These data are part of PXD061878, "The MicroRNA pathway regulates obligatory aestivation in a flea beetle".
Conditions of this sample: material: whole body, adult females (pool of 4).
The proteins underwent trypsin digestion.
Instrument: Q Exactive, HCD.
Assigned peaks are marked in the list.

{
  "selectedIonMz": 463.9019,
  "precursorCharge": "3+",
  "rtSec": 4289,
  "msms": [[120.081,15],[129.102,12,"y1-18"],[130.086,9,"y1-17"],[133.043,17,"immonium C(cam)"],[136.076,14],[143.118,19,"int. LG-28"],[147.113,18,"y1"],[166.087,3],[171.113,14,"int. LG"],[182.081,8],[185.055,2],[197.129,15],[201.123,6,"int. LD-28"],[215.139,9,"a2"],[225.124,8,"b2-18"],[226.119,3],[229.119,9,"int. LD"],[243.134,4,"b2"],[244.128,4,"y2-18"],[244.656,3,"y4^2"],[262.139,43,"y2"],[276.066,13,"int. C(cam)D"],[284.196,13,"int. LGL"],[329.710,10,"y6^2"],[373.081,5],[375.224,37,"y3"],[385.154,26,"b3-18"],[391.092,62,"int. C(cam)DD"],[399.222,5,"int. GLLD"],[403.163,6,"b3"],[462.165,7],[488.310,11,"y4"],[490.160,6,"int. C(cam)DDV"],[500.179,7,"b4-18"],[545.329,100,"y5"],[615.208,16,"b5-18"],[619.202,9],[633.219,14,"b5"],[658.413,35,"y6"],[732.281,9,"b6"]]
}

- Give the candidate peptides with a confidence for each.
  EIC(cam)DDVLGLLDK (firm)